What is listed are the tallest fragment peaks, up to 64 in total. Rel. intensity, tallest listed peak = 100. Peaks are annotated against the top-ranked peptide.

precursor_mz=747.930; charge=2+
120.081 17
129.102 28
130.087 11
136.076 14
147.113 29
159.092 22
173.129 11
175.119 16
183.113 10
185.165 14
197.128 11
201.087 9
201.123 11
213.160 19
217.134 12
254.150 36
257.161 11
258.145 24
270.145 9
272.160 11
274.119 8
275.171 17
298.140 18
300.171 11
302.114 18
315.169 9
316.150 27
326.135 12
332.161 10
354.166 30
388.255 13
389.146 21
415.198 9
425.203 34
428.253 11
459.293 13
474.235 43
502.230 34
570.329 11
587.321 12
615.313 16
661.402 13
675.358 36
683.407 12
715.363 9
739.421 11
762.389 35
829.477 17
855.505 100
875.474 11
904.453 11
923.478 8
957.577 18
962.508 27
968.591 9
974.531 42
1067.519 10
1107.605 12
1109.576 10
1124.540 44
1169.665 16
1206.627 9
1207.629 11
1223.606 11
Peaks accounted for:
- b4, 425.203
- b3, 354.166
- y1, 147.113
- y1-H2O, 129.102
- y2-NH3, 258.145
- y8, 957.577
- y2, 275.171
- y7, 829.477
- y3, 388.255
- y4, 459.293
- b10, 1107.605
- y6-H2O, 683.407
- y2-H2O, 257.161
- a2, 197.128
- y1-NH3, 130.087
- p-NH3++, 739.421
- b8, 923.478
Peptide candidates:
* (pyro)-QLEALKQELALQK	0.99
Molecular formula: C67H115N17O21
Likely also present: VTSPFSLSPFGQAR [z=2] - y1 175.119, b2 201.123, y6 675.358, y7 762.389, y8 875.474, y9 962.508, y10 1109.576, y11 1206.627

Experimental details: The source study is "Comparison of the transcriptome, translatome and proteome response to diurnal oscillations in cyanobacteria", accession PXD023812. Species: Synechocystis sp. PCC 6803 substr. GT-I. Recorded for this sample: strain: PCC 6803 substrain GT-I; material: cells; medium: BG-11; setting: turbidostat photobioreactor, artificial day-night light regime, 7% CO2. enzyme=trypsin. Fragmentation was carried out by HCD, with Q Exactive HF as the instrument.